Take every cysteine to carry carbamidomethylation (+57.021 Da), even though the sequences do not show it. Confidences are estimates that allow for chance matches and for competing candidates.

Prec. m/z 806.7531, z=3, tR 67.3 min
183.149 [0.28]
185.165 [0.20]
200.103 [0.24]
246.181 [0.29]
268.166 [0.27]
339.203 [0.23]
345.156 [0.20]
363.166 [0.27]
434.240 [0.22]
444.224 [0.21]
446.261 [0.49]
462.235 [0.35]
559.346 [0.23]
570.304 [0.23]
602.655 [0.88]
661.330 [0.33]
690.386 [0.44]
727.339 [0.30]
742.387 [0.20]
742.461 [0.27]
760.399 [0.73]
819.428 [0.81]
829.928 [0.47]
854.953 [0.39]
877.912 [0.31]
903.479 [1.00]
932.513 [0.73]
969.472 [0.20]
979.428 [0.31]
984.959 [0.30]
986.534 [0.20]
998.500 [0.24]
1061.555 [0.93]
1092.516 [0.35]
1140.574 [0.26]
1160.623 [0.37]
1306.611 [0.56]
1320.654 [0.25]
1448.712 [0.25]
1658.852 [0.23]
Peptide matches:
#1 SAFGVAQVPLGACVEIEMIAEVK, high
PTMs: only the fixed ones; Theoretical neutral mass: 2417.2335 Da; Precursor error: +1.7 ppm; Intensity explained: 58%; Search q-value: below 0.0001; Protein match: Putative translation initiation inhibitor (Endoribonuclease), YjgF-family (H16_A2660, Q0K8D1); Residues: 129-151; Protein's organism: Cupriavidus necator; Measured neutral mass: 2417.237 Da; Residues whose order the peaks leave open: S1-G4, A6-Q7, P9-L10, G11-A12, A20-E21, V22-K23
Explained peaks: internal AQ 200.103 | y2 246.181 | internal PLG 268.166 | internal PLGA 339.203 | b4-18 345.156 | b4 363.166 | a5 434.240 | b5-18 444.224 | y4 446.261 | b5 462.235 | y5 559.346 | b7 661.330 | y6 690.386 | b8-18 742.387 | b8 760.399 | y7 819.428 | y15(2+) 829.928 | y8 932.513 | y9 1061.555 | y10 1160.623 | y11 1320.654 | y13 1448.712 | y15 1658.852

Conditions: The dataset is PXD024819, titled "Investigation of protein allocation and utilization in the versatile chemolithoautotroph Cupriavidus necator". The sample derives from Cupriavidus necator H16. Conditions of this sample: strain: H16 (DSM 428); genome: GCA_000009285.2; material: whole cells; setting: chemostat steady state; medium: minimal medium, ammonium limitation (fructose carbon source); dilution rate: 0.20 per hour. Proteolysis: trypsin. Spectra were recorded on Q Exactive HF using HCD fragmentation.